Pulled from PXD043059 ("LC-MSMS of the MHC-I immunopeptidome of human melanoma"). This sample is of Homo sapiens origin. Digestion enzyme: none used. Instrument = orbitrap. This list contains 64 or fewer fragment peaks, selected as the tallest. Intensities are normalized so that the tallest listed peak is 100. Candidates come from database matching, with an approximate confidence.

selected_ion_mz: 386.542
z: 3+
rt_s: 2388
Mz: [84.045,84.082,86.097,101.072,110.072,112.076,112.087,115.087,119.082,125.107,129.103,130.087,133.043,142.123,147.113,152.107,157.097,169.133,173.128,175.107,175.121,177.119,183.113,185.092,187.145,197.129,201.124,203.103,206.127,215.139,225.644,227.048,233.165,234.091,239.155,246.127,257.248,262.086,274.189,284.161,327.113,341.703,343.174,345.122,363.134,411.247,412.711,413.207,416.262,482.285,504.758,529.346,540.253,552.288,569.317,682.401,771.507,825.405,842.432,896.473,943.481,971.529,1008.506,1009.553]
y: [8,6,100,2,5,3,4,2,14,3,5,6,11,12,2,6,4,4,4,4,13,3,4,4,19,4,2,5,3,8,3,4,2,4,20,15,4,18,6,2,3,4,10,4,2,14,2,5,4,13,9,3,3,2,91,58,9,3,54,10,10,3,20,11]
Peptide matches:
#1 GLTTCISAHVR | 0.99
Monoisotopic mass: 1156.6023 Da | Explained intensity: 53% | Bonds covered: 6 of 10 | Source protein: NADH dehydrogenase [ubiquinone] 1 alpha subcomplex subunit 11 (NDUFA11, Q86Y39) | Residues: 71-81 | Organism: Homo sapiens | Measured neutral mass: 1156.604 Da
Annotation:
| m/z | ion |
|---|---|
| 86.097 | imm L/I |
| 110.072 | imm H |
| 112.087 | imm R-17 |
| 173.128 | int IS-28 |
| 175.107 | int TT-28 |
| 175.121 | y1 |
| 183.113 | int IS-18 |
| 185.092 | int TT-18 |
| 187.145 | int LT-28 |
| 197.129 | int LT-18 |
| 201.124 | int IS |
| 203.103 | int TT |
| 206.127 | y3^2 |
| 215.139 | int LT |
| 274.189 | y2 |
| 341.703 | y6^2 |
| 411.247 | y3 |
| 482.285 | y4 |
| 552.288 | y5-17 |
| 569.317 | y5 |
| 682.401 | y6 |